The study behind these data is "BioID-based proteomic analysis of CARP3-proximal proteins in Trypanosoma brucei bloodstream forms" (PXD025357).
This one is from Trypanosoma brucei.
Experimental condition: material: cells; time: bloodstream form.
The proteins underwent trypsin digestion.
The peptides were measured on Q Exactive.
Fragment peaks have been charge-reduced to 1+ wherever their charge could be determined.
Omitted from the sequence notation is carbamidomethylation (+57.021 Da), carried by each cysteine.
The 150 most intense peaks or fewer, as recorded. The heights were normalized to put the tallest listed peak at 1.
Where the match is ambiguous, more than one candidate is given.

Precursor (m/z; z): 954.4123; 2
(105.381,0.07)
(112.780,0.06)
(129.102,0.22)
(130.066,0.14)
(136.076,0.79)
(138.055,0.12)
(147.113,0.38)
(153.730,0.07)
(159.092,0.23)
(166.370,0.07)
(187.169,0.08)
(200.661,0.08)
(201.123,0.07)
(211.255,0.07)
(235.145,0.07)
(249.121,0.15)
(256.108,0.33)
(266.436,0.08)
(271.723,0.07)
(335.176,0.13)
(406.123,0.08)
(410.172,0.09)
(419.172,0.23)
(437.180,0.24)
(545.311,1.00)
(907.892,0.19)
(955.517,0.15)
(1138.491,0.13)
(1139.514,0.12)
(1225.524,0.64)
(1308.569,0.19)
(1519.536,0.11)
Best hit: WSYVM[Oxidation]SGYDEEPLGMK (90%)
PTMs: oxidation on M5
Chemical formula: C85H122N18O28S2
Calculated monoisotopic mass: 1906.8117 Da
Precursor mass error: -0.9 ppm
Intensity explained: 71%
Bonds covered: 6 of 15
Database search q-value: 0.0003
Observed mass: 1906.810 Da
Labelled peaks: 129.102 y1-H2O; 136.076 imm. Y; 147.113 y1; 159.092 imm. W; 256.108 b2-H2O; 335.176 y3; 410.172 internal-YVM[Oxidation]; 419.172 b3-H2O; 437.180 b3; 545.311 y5; 1138.491 y10; 1225.524 y11; 1308.569 y12-CH4SO